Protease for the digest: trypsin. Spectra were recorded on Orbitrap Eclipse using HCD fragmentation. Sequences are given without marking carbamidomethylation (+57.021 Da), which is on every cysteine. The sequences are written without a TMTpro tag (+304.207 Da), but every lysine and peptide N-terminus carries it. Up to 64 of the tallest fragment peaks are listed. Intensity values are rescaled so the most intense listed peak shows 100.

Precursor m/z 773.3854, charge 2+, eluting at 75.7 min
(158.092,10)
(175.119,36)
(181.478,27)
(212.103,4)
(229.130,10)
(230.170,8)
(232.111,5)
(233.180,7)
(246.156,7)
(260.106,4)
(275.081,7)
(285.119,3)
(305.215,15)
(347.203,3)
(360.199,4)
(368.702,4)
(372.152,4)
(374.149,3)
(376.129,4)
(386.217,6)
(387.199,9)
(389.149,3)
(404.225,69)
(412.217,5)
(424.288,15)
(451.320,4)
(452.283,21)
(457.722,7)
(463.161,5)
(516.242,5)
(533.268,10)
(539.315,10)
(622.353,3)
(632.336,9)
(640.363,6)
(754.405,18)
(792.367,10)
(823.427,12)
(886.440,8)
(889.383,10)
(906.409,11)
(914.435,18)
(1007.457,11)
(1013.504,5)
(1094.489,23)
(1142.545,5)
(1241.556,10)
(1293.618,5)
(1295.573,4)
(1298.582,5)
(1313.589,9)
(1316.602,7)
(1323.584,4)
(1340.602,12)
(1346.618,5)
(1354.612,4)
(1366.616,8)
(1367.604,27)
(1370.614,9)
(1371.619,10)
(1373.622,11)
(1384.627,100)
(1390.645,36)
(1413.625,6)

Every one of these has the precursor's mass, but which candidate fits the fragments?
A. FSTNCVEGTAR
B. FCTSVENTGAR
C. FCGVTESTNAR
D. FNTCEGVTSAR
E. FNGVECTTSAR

A (FSTNCVEGTAR). Matched b and y fragment ions: 17 for A, 6 for B, 5 for C, 4 for D and 4 for E.

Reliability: firm
Ion assignments: 158.092 -> y1-NH3, 175.119 -> y1, 229.130 -> y2-NH3, 232.111 -> CV-CO internal, 246.156 -> y2, 260.106 -> CV internal, 275.081 -> NC internal, 305.215 -> intact tag, 347.203 -> y3, 374.149 -> NCV internal, 376.129 -> TNC internal, 386.217 -> y4-H2O, 387.199 -> y4-NH3, 389.149 -> CVE internal, 404.225 -> y4, 424.288 -> a1, 452.283 -> b1, 463.161 -> STNC internal, 516.242 -> y5-NH3, 533.268 -> y5, 539.315 -> b2, 622.353 -> b3-H2O, 632.336 -> y6, 640.363 -> b3, 754.405 -> b4, 792.367 -> y7, 886.440 -> a5, 889.383 -> y8-NH3, 906.409 -> y8, 914.435 -> b5, 1007.457 -> y9, 1013.504 -> b6, 1094.489 -> y10, 1142.545 -> b7